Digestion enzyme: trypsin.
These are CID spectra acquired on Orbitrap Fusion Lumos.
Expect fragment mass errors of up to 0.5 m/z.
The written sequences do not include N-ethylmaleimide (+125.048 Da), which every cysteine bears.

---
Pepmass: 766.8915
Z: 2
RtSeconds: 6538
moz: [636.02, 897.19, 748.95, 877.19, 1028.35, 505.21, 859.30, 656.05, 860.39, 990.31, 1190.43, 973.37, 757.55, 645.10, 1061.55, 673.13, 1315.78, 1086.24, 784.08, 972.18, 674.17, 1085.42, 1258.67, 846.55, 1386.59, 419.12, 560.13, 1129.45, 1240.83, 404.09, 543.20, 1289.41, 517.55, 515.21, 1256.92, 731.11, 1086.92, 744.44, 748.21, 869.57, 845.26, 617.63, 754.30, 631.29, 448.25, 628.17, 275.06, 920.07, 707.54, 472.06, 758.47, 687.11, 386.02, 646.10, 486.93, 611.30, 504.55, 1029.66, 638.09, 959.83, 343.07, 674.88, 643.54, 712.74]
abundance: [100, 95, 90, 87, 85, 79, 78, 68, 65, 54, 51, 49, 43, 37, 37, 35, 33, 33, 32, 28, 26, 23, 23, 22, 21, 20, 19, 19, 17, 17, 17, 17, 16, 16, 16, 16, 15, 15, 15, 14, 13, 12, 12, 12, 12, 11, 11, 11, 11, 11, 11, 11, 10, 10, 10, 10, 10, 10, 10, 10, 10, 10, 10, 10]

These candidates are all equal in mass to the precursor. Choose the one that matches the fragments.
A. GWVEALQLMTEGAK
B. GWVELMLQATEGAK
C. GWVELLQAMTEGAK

(A)
Ion matches (b and y): 22 for A, 14 for B and 17 for C.

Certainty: 0.99
Fragment annotation: 275.06 y3; 343.07 b3; 386.02 y4-H2O; 404.09 y4; 472.06 b4; 505.21 y5; 515.21 a5; 543.20 b5; 628.17 a6; 636.02 y6; 638.09 b6-H2O; 645.10 y12²⁺; 656.05 b6; 731.11 y7-H2O; 748.95 y7; 757.55 prec-H2O²⁺; 784.08 b7; 877.19 y8; 897.19 b8; 990.31 y9; 1028.35 b9; 1061.55 y10; 1129.45 b10; 1190.43 y11; 1289.41 y12; 1386.59 b13